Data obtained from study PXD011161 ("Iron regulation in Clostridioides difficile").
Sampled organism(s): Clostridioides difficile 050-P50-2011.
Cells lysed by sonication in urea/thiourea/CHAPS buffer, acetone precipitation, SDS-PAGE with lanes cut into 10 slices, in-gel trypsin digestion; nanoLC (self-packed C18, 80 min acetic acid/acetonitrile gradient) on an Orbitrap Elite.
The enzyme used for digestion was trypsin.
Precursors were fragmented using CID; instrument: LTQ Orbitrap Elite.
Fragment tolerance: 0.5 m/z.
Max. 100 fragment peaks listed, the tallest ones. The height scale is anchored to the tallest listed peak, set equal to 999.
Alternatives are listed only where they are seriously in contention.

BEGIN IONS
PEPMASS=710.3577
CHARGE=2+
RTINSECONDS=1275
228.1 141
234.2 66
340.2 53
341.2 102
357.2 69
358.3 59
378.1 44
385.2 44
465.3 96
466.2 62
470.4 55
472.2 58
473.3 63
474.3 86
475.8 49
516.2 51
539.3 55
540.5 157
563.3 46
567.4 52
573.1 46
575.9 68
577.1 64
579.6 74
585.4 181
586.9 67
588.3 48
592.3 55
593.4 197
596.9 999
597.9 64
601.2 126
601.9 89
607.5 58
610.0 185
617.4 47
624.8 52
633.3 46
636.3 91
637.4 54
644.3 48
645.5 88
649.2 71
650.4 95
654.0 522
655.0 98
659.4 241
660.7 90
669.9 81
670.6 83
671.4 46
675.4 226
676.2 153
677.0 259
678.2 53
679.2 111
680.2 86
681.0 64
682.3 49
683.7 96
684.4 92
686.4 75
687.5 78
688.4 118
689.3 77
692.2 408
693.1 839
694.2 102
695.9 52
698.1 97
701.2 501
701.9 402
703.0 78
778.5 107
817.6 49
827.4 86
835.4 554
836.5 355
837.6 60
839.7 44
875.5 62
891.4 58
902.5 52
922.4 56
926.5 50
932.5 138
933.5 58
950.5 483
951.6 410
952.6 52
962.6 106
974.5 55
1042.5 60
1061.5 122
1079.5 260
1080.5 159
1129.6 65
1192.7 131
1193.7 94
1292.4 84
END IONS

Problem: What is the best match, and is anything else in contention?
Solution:
  INLEDGGKQSSGSK (almost certain)

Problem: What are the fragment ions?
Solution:
y12^2: 596.9
y9: 835.4
y13^2: 654.0
precursor-H2O^2: 701.2
y10: 950.5
y9 isotope: 836.5
y11: 1079.5
y6: 593.4
b5: 585.4
y11 isotope: 1080.5
y11^2: 540.5
b2: 228.1
y10-H2O: 932.5
y12: 1192.7
y11-H2O: 1061.5
y8: 778.5
b3: 341.2
y5: 465.3
y12 isotope: 1193.7
b8: 827.4
y2: 234.2
b11: 1129.6
b10: 1042.5
b4: 470.4
b5-H2O: 567.4
b7-NH3: 682.3
y10^2: 475.8
y4: 378.1

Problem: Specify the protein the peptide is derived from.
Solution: Penicillin-binding protein 1A (ponA, A0AB74QBZ6), residues 771 to 784; the same sequence is also encoded elsewhere (other genes: 3).

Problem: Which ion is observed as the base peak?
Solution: Identity of m/z 596.9: y12^2 - the last 12 residues (LEDGGKQSSGSK), charge 2+.

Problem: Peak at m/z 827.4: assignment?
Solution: The peak at m/z 827.4 is b8: the first 8 residues (INLEDGGK), charge 1+.